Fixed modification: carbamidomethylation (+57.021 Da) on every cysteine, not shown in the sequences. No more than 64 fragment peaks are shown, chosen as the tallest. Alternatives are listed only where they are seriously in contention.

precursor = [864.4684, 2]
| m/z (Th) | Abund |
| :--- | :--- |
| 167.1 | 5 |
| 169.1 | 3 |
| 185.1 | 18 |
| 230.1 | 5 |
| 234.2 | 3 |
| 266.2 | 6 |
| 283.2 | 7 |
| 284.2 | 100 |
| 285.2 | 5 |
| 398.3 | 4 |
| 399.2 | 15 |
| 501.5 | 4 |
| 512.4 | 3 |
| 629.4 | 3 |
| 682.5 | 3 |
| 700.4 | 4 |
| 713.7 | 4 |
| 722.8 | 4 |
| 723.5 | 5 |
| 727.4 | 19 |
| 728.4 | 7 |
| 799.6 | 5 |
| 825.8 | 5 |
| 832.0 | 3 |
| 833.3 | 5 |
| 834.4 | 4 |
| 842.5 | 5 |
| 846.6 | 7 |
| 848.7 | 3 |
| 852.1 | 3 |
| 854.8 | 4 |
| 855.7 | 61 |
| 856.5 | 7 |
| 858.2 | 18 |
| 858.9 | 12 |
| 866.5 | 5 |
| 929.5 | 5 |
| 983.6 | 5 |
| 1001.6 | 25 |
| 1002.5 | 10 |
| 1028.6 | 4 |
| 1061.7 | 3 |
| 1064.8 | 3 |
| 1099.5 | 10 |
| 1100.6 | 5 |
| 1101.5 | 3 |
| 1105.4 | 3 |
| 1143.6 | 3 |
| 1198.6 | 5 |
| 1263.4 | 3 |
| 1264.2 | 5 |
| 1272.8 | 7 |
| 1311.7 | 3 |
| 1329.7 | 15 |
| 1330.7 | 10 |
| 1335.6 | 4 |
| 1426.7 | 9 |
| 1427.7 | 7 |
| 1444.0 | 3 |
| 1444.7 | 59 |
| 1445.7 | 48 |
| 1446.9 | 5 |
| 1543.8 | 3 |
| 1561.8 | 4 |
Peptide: R[Label:13C(6)15N(4)]LLHVAVSDVNDDVR[Label:13C(6)15N(4)]
Probability correct: 0.99
Modified residues: a heavy SILAC label on R1 and a heavy SILAC label on R15
Elemental formula: C60[13C]12H122N16[15N]8O24
Calculated monoisotopic mass: 1726.9229 Da
Precursor mass error: -0.4 ppm
Protein match: 26S proteasome non-ATPase regulatory subunit 1 (PSMD1, Q99460)
Residues: 601-615
Neutral mass: 1726.922 Da
Order not fixed by the main ion series: V10-D12
Identified fragments:
  167.1 y1-H2O
  185.1 y1
  266.2 y2-H2O
  284.2 y2
  399.2 y3
  512.4 b4-H2O
  629.4 b5
  682.5 b6-H2O
  700.4 b6
  727.4 y6
  728.4 y6 isotope
  799.6 b7
  842.5 y7
  855.7 parent-H2O²⁺
  929.5 y8
  983.6 b9-H2O
  1001.6 b9
  1002.5 b9 isotope
  1028.6 y9
  1099.5 y10
  1198.6 y11
  1311.7 b12-H2O
  1329.7 b12
  1330.7 b12 isotope
  1335.6 y12
  1426.7 b13-H2O
  1444.7 b13
  1445.7 b13 isotope
  1561.8 y14

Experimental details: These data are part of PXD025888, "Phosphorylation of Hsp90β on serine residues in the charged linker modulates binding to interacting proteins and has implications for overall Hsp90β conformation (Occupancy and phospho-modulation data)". The material is from Homo sapiens. Source instrument: Orbitrap Fusion. Fragment tolerance: 0.5 m/z.